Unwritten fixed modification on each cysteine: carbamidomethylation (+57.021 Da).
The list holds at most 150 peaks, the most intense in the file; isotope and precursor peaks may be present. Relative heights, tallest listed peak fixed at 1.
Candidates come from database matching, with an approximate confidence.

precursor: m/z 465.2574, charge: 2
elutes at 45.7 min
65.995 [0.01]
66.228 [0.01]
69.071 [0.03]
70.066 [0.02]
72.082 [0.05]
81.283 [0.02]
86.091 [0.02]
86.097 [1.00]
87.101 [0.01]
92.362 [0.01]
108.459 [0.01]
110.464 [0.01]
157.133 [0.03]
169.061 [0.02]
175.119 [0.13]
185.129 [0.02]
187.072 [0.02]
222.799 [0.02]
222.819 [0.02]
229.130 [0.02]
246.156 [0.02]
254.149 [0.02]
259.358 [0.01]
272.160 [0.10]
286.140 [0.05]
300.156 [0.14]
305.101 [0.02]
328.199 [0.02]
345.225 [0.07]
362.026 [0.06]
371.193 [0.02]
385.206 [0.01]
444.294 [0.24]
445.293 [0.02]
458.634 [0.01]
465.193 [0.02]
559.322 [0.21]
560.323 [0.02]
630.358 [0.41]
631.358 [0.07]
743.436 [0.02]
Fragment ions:
- 72.082: imm. V
- 86.097: imm. L/I
- 87.101: imm. L/I+i
- 157.133: internal AI-28
- 169.061: b(2)-18
- 175.119: y(1)
- 185.129: internal AI
- 187.072: b(2)
- 229.130: y(2)-17
- 246.156: y(2)
- 272.160: a(3)
- 286.140: internal ADV
- 300.156: b(3)
- 328.199: y(3)-17
- 345.225: y(3)
- 371.193: b(4)
- 385.206: internal ADVV
- 444.294: y(4)
- 445.293: y(4)+i
- 559.322: y(5)
- 560.323: y(5)+i
- 630.358: y(6)
- 631.358: y(6)+i
- 743.436: y(7)
Candidate: (fo)-SAIADVVAR
Match probability: 0.85
Other contenders: anything else [0.15]
Modifications: formylation on the N-terminus | Monoisotopic mass: 928.4978 Da | Matched intensity: 89% | Bonds covered: 7 of 8 | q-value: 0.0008 | Source protein: 60S ribosomal protein L31 (SMACR_01613, A0A8S9A328) | Protein positions: 13-21 | Species: Sordaria macrospora | Neutral mass: 928.500 Da

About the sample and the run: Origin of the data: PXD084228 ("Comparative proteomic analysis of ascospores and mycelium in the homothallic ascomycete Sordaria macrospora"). The sample was obtained from Sordaria macrospora. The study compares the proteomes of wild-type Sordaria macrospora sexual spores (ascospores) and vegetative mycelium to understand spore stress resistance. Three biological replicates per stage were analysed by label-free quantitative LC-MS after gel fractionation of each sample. Conditions of this sample: genotype: wild type; medium: SWG medium. The digestion used trypsin. Acquired on Q Exactive HF with HCD.